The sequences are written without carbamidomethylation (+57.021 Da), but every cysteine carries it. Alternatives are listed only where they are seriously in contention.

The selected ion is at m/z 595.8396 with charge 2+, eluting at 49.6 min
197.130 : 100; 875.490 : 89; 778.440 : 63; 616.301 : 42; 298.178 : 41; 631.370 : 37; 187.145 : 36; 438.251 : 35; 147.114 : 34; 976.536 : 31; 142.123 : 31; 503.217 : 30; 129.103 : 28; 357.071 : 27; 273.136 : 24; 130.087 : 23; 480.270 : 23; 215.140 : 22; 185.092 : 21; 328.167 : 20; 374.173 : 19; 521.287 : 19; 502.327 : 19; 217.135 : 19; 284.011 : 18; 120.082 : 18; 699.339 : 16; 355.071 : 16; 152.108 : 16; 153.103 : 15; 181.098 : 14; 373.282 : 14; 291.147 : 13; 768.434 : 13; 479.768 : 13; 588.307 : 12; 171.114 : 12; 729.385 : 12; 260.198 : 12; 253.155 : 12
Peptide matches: {"LTTPFEELIK": "99%"}
Mass error: +4.4 ppm
Matched intensity: 68%
Cleavages seen: 8 of 9
Interpreted peaks:
197.130 : 100 b2-H2O; 875.490 : 89 y7; 778.440 : 63 y6; 616.301 : 42 internal PFEEL; 298.178 : 41 b3-H2O; 631.370 : 37 y5; 187.145 : 36 a2; 438.251 : 35 y7²⁺; 147.114 : 34 y1; 976.536 : 31 y8; 142.123 : 31 unassigned; 503.217 : 30 internal PFEE; 129.103 : 28 y1-H2O; 357.071 : 27 unassigned; 273.136 : 24 unassigned; 130.087 : 23 y1-NH3; 480.270 : 23 unassigned; 215.140 : 22 b2; 185.092 : 21 unassigned; 328.167 : 20 unassigned; 374.173 : 19 internal PFE; 521.287 : 19 unassigned; 502.327 : 19 y4; 217.135 : 19 unassigned; 284.011 : 18 unassigned; 120.082 : 18 Imm-F; 699.339 : 16 unassigned; 355.071 : 16 unassigned; 152.108 : 16 unassigned; 153.103 : 15 unassigned; 181.098 : 14 unassigned; 373.282 : 14 y3; 291.147 : 13 unassigned; 768.434 : 13 unassigned; 479.768 : 13 y8-H2O²⁺; 588.307 : 12 unassigned; 171.114 : 12 unassigned; 729.385 : 12 internal PFEELI; 260.198 : 12 y2; 253.155 : 12 unassigned

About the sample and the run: The sample derives from Homo sapiens. For these spectra the fragmentation method was HCD.